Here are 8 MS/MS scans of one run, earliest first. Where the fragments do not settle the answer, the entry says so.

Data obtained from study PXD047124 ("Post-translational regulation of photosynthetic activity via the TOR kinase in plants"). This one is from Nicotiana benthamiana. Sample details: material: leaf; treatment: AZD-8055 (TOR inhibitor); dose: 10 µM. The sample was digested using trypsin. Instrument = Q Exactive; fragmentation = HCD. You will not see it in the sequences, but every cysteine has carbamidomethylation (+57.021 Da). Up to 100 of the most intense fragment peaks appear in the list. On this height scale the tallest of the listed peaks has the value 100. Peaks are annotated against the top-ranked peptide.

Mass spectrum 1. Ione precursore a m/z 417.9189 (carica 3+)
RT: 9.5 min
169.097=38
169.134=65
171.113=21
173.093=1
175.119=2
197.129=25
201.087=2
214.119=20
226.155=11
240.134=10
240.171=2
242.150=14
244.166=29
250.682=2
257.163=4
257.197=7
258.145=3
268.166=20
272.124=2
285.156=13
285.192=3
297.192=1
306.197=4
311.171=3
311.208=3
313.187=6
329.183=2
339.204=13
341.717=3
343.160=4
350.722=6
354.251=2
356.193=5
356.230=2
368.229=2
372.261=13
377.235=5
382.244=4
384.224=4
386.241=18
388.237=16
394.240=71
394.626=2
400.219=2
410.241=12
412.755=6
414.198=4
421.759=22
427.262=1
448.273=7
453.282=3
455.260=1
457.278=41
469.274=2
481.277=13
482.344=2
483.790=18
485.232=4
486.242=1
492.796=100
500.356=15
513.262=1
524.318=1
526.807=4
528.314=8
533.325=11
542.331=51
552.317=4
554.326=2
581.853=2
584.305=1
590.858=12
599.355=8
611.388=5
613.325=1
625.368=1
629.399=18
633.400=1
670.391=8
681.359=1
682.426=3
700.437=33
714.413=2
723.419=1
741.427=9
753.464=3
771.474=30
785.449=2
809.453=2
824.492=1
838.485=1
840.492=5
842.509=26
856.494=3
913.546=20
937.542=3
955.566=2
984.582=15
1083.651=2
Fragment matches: none
Sequences that fit: no reliable match
Observed mass: 1250.735 Da

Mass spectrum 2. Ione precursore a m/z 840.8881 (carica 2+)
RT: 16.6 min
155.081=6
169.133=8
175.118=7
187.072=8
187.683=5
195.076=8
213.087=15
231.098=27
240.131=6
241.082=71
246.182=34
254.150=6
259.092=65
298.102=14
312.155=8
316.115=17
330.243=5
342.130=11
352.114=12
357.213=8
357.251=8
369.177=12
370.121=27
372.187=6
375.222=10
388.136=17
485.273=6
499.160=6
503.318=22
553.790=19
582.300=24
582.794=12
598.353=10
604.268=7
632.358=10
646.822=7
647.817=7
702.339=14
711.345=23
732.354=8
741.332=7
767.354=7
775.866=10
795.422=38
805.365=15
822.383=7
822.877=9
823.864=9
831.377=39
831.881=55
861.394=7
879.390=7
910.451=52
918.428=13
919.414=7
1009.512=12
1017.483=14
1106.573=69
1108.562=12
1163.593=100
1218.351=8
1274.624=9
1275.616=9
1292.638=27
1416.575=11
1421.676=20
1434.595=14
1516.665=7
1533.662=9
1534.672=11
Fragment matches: 1163.593 -> y10 | 241.082 -> b2-H2O | 1106.573 -> y9 | 259.092 -> b2 | 831.881 -> p-NH3^2 | 910.451 -> y7 | 831.377 -> p-H2O^2 | 795.422 -> y6 | 246.182 -> y2 | 370.121 -> b3-H2O | 231.098 -> a2 | 1292.638 -> y11 | 582.300 -> y10^2 | 711.345 -> y12^2 | 503.318 -> y4 | 1421.676 -> y12 | 553.790 -> y9^2 | 388.136 -> b3 | 316.115 -> int. EEG | 298.102 -> int. EEG-H2O | 702.339 -> y12-H2O^2 | 1434.595 -> b12 | 1009.512 -> y8 | 369.177 -> int. GPVD | 1534.672 -> b13 isotope | 1416.575 -> b12-H2O | 632.358 -> y5 | 375.222 -> y3 | 775.866 -> y13^2 | 1275.616 -> y11-NH3 | 1274.624 -> y11-H2O | 1533.662 -> b13 | 187.072 -> int. EG | 732.354 -> int. PVDYEK | 312.155 -> int. PVD | 357.213 -> y3-H2O | 767.354 -> y13-NH3^2 | 646.822 -> y11^2 | 499.160 -> b4-H2O | 254.150 -> int. GPV | 155.081 -> int. GP
Sequences that fit: {"EEEEGPVDYEKEVK picked at isotope +1": "99%"}
Observed mass: 1679.762 Da (M+1 peak)
Residues the ladder does not order: none

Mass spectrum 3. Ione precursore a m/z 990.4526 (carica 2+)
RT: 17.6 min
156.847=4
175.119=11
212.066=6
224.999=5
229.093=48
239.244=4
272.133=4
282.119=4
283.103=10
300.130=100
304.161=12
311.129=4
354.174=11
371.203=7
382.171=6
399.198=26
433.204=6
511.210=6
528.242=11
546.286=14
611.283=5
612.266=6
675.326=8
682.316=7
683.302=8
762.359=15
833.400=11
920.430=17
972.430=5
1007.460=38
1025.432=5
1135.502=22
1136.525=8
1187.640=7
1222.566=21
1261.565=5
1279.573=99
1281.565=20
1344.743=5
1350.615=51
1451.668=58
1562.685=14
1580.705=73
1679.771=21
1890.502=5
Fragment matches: 300.130 -> b3 | 1279.573 -> y12 | 1580.705 -> y15 | 1451.668 -> y14 | 1350.615 -> y13 | 229.093 -> b2 | 1007.460 -> y9 | 399.198 -> b4 | 1679.771 -> y16 | 1222.566 -> y11 | 920.430 -> y8 | 762.359 -> y6 | 1562.685 -> y15-H2O | 546.286 -> y4 | 304.161 -> y2 | 528.242 -> b5 | 833.400 -> y7 | 175.119 -> y1 | 283.103 -> b3-NH3 | 683.302 -> b7-NH3 | 675.326 -> y5 | 371.203 -> a4 | 682.316 -> b7-H2O | 212.066 -> b2-NH3 | 433.204 -> y3 | 382.171 -> b4-NH3 | 612.266 -> b6-NH3 | 511.210 -> b5-NH3 | 972.430 -> b10 | 1261.565 -> y12-H2O | 611.283 -> b6-H2O | 282.119 -> b3-H2O | 272.133 -> a3
Sequences that fit: {"NNAVETAGSQSSASELEER picked at isotope +1": "99%"}
Observed mass: 1978.891 Da (M+1 peak)
Residues the ladder does not order: S9-Q10

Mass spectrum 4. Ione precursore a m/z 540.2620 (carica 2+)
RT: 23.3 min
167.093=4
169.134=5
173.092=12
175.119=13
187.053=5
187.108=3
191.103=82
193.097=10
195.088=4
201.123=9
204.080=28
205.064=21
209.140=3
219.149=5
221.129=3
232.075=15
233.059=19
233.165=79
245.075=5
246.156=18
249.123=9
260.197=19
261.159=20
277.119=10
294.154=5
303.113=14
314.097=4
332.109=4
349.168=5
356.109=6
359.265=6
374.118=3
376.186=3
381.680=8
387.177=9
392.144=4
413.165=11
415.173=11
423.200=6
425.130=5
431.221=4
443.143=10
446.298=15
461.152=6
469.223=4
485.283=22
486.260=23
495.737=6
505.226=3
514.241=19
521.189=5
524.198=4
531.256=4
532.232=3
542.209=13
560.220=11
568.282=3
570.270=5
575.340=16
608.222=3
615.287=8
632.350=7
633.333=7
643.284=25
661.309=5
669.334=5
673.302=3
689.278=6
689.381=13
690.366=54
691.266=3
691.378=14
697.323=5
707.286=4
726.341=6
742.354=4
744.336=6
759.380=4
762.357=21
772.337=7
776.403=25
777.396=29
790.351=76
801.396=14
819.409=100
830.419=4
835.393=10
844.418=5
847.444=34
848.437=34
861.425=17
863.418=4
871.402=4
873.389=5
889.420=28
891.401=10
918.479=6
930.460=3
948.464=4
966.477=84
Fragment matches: 191.103 -> y2 | 790.351 -> b7 | 889.420 -> b8 | 643.284 -> b6 | 762.357 -> a7 | 514.241 -> b5 | 861.425 -> a8 | 173.092 -> y2-H2O | 415.173 -> b4 | 193.097 -> a2 | 387.177 -> a4 | 615.287 -> a6 | 772.337 -> b7-H2O | 495.737 -> b9^2 | 423.200 -> int. GHVE | 294.154 -> int. GHV | 871.402 -> b8-H2O | 531.256 -> p-H2O^2 | 376.186 -> int. VEF
Sequences that fit: {"GYGHVEFVTA": "99%"}
Observed mass: 1078.509 Da
Peptide ends: one end was not made by the enzyme
Residues the ladder does not order: G1-H4

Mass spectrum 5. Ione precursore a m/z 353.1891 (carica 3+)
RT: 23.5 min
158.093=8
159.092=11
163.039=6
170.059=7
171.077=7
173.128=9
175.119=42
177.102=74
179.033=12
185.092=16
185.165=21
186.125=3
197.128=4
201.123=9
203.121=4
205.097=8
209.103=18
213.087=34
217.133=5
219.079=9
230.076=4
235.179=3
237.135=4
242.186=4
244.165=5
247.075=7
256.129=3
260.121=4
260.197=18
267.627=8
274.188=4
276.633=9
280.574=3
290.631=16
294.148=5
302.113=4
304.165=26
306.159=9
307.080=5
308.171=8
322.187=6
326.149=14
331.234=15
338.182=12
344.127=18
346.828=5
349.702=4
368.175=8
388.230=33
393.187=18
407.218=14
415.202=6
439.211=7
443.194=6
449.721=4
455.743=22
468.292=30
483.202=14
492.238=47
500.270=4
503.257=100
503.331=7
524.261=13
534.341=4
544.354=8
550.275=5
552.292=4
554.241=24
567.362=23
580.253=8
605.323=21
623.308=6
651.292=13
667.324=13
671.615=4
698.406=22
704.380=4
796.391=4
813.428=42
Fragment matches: 813.428 -> y7 | 468.292 -> y4 | 304.165 -> y8^3 | 567.362 -> y5 | 455.743 -> y8^2 | 698.406 -> y6 | 260.197 -> y2 | 331.234 -> y3 | 407.218 -> y7^2 | 217.133 -> a2 | 242.186 -> y2-H2O | 349.702 -> y6^2
Sequences that fit: {"FPDMVHALK": "99%"}
Observed mass: 1056.545 Da
Residues the ladder does not order: L8-K9

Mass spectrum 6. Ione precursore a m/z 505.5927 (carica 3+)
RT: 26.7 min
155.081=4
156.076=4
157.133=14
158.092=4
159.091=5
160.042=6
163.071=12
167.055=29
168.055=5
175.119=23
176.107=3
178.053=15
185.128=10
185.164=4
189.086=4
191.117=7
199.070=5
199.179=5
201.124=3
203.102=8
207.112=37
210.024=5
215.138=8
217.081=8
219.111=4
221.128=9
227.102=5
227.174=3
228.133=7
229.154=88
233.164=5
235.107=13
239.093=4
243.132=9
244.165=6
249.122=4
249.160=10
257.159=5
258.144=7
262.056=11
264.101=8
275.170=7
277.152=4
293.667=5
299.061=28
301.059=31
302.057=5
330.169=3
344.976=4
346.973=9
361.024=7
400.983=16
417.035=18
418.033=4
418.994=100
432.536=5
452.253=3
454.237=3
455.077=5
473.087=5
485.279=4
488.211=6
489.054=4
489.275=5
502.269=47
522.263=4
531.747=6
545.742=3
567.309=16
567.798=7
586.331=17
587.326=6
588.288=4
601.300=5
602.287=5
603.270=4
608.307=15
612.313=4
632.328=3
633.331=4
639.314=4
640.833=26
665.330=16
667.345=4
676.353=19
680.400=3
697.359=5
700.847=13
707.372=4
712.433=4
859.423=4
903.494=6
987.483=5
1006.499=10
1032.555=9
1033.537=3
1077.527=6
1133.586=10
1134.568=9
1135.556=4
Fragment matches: 502.269 -> y8^2 | 175.119 -> y1 | 608.307 -> y10^2 | 157.133 -> a2 | 185.128 -> b2 | 522.263 -> y4 | 158.092 -> y1-NH3
Sequences that fit: {"LAN[Deamidated]PDPLRDFAER": "30%", "LANPDPLRDFAER picked at isotope +1": "20%"}
Deamidation and a 13C precursor both add about 1 Da.
Observed mass: 1513.756 Da

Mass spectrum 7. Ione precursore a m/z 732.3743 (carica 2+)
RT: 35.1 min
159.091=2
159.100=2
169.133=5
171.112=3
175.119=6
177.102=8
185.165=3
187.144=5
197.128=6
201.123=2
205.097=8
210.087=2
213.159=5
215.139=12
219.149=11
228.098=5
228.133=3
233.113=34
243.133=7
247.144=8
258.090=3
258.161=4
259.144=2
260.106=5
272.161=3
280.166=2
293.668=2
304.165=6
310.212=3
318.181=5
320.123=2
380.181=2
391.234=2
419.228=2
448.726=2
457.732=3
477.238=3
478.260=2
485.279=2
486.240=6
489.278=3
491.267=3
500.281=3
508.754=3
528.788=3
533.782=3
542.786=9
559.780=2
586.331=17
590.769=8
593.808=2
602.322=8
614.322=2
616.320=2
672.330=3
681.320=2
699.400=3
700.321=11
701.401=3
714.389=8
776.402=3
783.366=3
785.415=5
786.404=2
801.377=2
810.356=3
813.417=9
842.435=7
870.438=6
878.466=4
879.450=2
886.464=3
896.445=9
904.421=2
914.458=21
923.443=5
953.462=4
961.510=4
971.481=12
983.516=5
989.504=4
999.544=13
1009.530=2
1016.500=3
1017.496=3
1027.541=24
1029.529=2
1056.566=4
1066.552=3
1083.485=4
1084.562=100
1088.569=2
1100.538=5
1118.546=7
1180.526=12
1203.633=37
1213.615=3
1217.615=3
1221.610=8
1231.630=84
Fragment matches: 1084.562 -> b10 | 1231.630 -> b11 | 1203.633 -> a11 | 233.113 -> y2 | 1027.541 -> b9 | 914.458 -> b8 | 999.544 -> a9 | 215.139 -> a2 | 219.149 -> int. FV-CO | 700.321 -> b6 | 896.445 -> b8-H2O | 813.417 -> b7 | 542.786 -> b10^2 | 247.144 -> int. FV | 177.102 -> int. GF-CO | 205.097 -> int. GF | 1221.610 -> y11 | 243.133 -> b2 | 304.165 -> int. GFV | 785.415 -> a7 | 318.181 -> int. LGF | 1056.566 -> a10 | 886.464 -> a8 | 533.782 -> b10-H2O^2 | 1066.552 -> b10-H2O | 1213.615 -> b11-H2O | 457.732 -> b8^2 | 171.112 -> int. LG | 272.161 -> a3 | 672.330 -> a6 | 1009.530 -> b9-H2O | 419.228 -> int. TLGF | 448.726 -> b8-H2O^2 | 380.181 -> y3 | 616.320 -> b11^2 | 879.450 -> y8
Sequences that fit: {"LEGERDITLGFVD": "99%"}
Observed mass: 1462.734 Da
Peptide ends: one end was not made by the enzyme
Residues the ladder does not order: L1-E2, G3-R5, V12-D13

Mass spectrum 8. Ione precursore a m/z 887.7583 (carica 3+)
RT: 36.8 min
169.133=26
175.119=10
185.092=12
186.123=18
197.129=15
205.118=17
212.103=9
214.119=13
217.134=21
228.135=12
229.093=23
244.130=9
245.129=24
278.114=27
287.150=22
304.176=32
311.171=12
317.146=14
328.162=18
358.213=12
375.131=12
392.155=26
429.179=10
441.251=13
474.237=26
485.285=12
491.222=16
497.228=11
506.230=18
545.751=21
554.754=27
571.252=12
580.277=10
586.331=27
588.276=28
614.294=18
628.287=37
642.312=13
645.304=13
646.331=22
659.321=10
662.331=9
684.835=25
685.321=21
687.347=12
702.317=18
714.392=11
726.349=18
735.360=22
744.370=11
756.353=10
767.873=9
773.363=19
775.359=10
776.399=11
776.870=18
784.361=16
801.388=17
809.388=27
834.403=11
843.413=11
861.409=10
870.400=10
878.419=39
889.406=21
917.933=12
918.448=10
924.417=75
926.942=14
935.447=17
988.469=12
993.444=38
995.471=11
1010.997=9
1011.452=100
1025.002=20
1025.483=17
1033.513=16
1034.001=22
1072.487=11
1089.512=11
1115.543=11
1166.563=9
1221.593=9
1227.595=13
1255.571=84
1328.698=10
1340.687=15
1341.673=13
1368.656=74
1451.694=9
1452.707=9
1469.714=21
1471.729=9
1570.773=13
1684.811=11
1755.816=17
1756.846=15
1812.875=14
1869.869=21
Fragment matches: 1011.452 -> b9 | 1255.571 -> b11 | 924.417 -> b8 | 1368.656 -> b12 | 878.419 -> b16^2 | 993.444 -> b9-H2O | 628.287 -> b11^2 | 304.176 -> b2 | 588.276 -> int. PVYNN | 554.754 -> b10^2 | 278.114 -> int. YN | 809.388 -> b7 | 169.133 -> int. PV-CO | 392.155 -> int. YNN | 474.237 -> int. PVYN | 684.835 -> b12^2 | 245.129 -> int. PF | 229.093 -> int. NN | 287.150 -> b2-NH3 | 735.360 -> b13^2 | 646.331 -> b6 | 889.406 -> y9-NH3 | 545.751 -> b10-H2O^2 | 217.134 -> int. PF-CO | 1469.714 -> b13 | 1869.869 -> b18 | 1025.002 -> b20-NH3^2 | 328.162 -> int. NNV | 186.123 -> int. NV-CO | 776.870 -> b14-H2O^2 | 726.349 -> b13-H2O^2 | 506.230 -> b9^2 | 935.447 -> b18^2 | 1755.816 -> b16 | 205.118 -> y2 | 491.222 -> int. VYNN | 1033.513 -> b20^2 | 197.129 -> int. PV | 926.942 -> b18-NH3^2 | 317.146 -> int. TTN | 1812.875 -> b17 | 214.119 -> int. NV | 1570.773 -> b14 | 311.171 -> int. GGPV | 358.213 -> int. PFL | 687.347 -> int. PVYNNV | 185.092 -> int. PS | 497.228 -> b9-H2O^2 | 834.403 -> b15-NH3^2 | 1684.811 -> b15 | 775.359 -> y7-NH3 | 1452.707 -> b13-NH3 | 1451.694 -> b13-H2O | 212.103 -> int. GGP
Sequences that fit: {"FRPSSAYDSPFLTTNAGGPVYNNVS": "99%"}
Observed mass: 2660.253 Da
Peptide ends: one end was not made by the enzyme
Residues the ladder does not order: F1-R2, P3-A6, P19-V20, Y21-N23, V24-S25